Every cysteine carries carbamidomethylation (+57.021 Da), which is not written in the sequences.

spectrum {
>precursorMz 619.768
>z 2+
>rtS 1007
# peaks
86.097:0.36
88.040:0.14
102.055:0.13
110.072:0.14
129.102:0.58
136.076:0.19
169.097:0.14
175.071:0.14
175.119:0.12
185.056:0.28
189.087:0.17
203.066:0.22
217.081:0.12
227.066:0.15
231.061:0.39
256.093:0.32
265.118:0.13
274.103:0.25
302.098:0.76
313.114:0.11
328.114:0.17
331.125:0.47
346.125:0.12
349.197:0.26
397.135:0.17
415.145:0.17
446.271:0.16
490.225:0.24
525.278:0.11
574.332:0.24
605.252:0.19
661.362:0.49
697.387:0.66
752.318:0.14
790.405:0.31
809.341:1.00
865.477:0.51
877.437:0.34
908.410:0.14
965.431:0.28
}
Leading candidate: DSAGVGFDGGNDK
P(correct): 0.99
Intensity explained: 41%
Cleavages seen: 7 of 12
Species: Homo sapiens
Peak identities: 88.040 is a1, 129.102 is y1-H2O, 175.071 is a2, 185.056 is b2-H2O, 203.066 is b2, 256.093 is b3-H2O, 274.103 is b3, 313.114 is b4-H2O, 331.125 is b4, 490.225 is y5, 605.252 is y6, 752.318 is y7, 809.341 is y8, 908.410 is y9, 965.431 is y10

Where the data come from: Sample origin: Homo sapiens. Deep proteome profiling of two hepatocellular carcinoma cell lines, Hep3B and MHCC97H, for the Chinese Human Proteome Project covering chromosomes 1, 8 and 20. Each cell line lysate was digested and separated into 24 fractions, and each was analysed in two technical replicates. Recorded for this sample: run type: fraction series; strain: Hep3B; material: cells; health: hepatocellular carcinoma; method: Q Exactive, data-dependent LC-MS/MS; fraction: fraction 14. Which fragmentation method? HCD.